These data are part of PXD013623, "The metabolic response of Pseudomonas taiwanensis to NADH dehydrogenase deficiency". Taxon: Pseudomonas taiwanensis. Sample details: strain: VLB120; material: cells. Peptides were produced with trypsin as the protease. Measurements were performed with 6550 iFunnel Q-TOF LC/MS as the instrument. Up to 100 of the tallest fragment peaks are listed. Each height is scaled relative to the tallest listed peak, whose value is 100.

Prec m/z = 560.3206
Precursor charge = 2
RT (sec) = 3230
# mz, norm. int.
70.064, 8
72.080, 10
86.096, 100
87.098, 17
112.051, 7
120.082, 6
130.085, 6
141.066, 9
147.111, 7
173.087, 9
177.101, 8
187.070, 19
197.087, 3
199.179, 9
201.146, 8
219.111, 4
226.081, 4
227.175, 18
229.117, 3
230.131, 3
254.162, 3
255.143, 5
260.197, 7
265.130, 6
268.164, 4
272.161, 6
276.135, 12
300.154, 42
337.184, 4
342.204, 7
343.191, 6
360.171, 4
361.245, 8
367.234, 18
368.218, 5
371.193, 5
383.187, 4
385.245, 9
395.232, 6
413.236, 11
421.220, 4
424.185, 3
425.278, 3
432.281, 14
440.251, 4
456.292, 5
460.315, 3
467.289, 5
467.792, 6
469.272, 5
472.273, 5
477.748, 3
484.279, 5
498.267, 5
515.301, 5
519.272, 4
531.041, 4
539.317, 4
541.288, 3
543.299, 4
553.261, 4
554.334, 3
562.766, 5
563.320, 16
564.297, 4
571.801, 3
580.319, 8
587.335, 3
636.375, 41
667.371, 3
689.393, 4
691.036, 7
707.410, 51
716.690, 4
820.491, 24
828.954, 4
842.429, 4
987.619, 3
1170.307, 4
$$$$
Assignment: ADLLAGFATLK [almost certain, 99%]
Modified residues: none; Precursor error: -6.2 ppm; Intensity explained: 62%; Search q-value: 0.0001; Neutral mass: 1118.627 Da; Order not shown by the fragments: A1-D2
Fragment assignments: imm. L/I at 86.096, imm. L/I 13C at 87.098, imm. F at 120.082, y1-NH3 at 130.085, y1 at 147.111, b2 at 187.070, internal LL-CO at 199.179, internal FA at 219.111, internal LL at 227.175, internal DL at 229.117, y2 at 260.197, a3 at 272.161, internal AGF at 276.135, b3 at 300.154, internal DLL at 342.204, y3 at 361.245, a4 at 385.245, b4-H2O at 395.232, b4 at 413.236, y4 at 432.281, y9²⁺ at 467.289, b5 at 484.279, b6 at 541.288, y6 at 636.375, y7-H2O at 689.393, y7 at 707.410, y8 at 820.491, b9-H2O at 842.429